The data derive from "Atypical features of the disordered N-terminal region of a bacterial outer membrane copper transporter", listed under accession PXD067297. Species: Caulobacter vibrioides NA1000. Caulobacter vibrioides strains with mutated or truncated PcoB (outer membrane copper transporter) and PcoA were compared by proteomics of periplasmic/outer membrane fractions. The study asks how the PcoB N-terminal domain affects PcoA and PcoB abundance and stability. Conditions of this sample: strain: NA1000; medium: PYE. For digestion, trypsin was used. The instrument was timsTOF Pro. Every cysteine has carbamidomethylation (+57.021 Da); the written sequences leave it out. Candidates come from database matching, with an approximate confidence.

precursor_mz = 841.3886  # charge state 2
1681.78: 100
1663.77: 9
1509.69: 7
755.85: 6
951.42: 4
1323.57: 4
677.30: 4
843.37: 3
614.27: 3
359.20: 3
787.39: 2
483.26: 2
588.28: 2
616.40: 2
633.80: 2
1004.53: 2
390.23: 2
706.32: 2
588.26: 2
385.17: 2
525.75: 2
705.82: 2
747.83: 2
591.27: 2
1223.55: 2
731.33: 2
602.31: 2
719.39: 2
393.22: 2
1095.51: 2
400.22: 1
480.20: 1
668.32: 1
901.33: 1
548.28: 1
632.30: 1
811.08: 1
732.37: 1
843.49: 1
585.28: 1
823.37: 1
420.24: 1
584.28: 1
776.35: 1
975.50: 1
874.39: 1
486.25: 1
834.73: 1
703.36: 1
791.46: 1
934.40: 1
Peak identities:
y3	359.20
y6	588.28
y9	951.42
y11++	591.27
y13++	677.30
y14++	705.82
y15	1509.69
b5	400.22
b7	602.31
b14	1323.57
y9-NH3	934.40
b6-H2O	483.26
precursor	1681.78
y14++ 13C	706.32
Ranked matches: {"TAVGATTEPEHGGDPSR": "99%"}
Molecular formula: C68H108N22O28 | Calculated monoisotopic mass: 1680.7703 Da | Mass error: -4.6 ppm | Intensity explained: 65% | Backbone bonds with an ion: 9 of 16 | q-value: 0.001 | Species: Caulobacter vibrioides | Precursor neutral mass: 1680.763 Da | Cleavage: one end was not made by the enzyme | Order not shown by the fragments: T1-A2, P9-H11, G12-D14, P15-R17